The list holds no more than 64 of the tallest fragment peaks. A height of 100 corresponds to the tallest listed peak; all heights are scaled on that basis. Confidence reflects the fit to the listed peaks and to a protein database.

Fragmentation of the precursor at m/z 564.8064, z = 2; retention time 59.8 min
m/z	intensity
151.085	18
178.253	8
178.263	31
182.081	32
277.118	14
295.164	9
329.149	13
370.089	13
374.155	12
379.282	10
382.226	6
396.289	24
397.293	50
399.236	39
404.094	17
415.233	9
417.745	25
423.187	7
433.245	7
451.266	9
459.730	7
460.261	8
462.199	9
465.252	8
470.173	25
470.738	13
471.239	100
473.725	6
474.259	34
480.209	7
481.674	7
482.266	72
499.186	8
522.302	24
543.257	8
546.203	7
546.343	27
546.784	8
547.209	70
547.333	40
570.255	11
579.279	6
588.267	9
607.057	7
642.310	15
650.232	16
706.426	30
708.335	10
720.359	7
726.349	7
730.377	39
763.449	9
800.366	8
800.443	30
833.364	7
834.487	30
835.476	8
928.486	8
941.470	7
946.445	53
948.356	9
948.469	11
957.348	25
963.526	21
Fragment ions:
y(4) 423.187
y(7) 730.377
b(3) 399.236
b(6) 706.426
b(7) 763.449
b(7)²⁺ 382.226
b(8) 834.487
b(8)²⁺ 417.745
b(9) 963.526
b(9)²⁺ 482.266
y(2)-H2O 277.118
Sequence: RELPPLGAEF
Estimated probability: 99%
Modified residues: none
Formula: C52H81N13O15
Theoretical neutral mass: 1127.5975 Da
Precursor mass error: +0.7 ppm
Protein match: Transcription factor SOX-18 (SOX18, P35713)
Location: 198-207
Taxon: Homo sapiens
Precursor neutral mass: 1127.598 Da
Residues the ladder does not order: R1-L3, P4-L6

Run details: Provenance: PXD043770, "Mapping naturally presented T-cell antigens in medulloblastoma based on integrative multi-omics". organism=Homo sapiens. Sample conditions: material: brain tumor tissue; clinical group: medulloblastoma; extract: HLA class I immunoprecipitation (W6/32). The peptides went into the measurement without being digested by a protease. The spectra come from Orbitrap Fusion Lumos, and fragmentation was by CID.